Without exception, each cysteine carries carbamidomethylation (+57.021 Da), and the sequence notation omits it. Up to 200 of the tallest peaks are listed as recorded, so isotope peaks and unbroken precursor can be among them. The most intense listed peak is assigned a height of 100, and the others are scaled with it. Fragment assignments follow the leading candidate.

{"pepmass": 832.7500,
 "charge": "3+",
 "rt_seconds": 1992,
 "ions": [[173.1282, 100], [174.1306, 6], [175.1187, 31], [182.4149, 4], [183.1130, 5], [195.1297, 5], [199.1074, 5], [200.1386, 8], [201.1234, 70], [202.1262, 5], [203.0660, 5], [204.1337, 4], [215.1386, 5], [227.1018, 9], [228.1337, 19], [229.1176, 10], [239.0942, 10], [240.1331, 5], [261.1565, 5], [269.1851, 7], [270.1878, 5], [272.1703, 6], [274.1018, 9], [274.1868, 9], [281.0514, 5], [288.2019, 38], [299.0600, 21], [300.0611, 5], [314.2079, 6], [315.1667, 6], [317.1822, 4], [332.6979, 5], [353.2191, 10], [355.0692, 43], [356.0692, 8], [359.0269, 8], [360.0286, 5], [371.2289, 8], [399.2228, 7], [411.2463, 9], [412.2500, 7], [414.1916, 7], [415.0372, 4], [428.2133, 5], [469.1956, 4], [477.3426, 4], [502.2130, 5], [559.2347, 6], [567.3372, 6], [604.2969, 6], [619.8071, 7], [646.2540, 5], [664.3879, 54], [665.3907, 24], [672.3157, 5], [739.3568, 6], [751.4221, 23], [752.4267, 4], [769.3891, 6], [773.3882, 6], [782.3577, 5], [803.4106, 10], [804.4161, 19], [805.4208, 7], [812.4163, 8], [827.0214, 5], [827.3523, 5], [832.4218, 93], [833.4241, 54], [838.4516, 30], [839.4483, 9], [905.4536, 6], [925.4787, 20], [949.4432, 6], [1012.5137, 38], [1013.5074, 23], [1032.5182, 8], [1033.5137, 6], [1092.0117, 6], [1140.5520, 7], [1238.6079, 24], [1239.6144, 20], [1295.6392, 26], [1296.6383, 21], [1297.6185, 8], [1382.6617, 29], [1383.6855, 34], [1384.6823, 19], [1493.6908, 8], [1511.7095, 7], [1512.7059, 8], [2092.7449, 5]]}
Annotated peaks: a2 173.1282 | parent+++ 832.4218 | b2 201.1234 | y6 664.3879 | y10 1012.5137 | y1 175.1187 | y8 838.4516 | y14 1382.6617 | y13 1295.6392 | y12 1238.6079 | y6 13C 665.3907 | y7 751.4221 | y13 13C 1296.6383 | y9 925.4787 | y12 13C 1239.6144 | y16-H2O++ 803.4106 | internal-LD 229.1176 | b4-H2O 353.2191 | internal-PE 227.1018 | y3 411.2463 | y8 13C 839.4483 | y2 274.1868 | internal-SGE 274.1018 | y16++ 812.4163 | b4 371.2289 | y15-NH3 1493.6908 | y12++ 619.8071 | internal-LGLD 399.2228 | b3 314.2079 | a2 13C 174.1306 | y5 567.3372 | b2 13C 202.1262 | y6++ 332.6979 | b2-H2O 183.1130 | internal-PE-CO 199.1074 | internal-DS 203.0660 | internal-GELQ 428.2133 | y7 13C 752.4267
Interpretation: SLLGLDSGELQSGPESSSSPGVHVR isolated at M+1 (0.65); else SLLGLDSGELQ[+0.9840]SGPESSSSPGVHVR (0.25)
The extra dalton could be deamidation or an isotope peak.
From protein: Tuberin (TSC2, P49815) | Position in protein: 1079-1103

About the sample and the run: Organism(s): Homo sapiens. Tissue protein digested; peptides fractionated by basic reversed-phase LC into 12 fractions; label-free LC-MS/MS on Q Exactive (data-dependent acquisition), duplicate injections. Sample conditions: material: lung tissue; clinical group: lung squamous cell carcinoma tumor; method: label-free LC-MS/MS, Q Exactive, basic reversed-phase fractionation; fraction: bRPLC fraction 04. Cleaved with trypsin. Fragmentation used: HCD.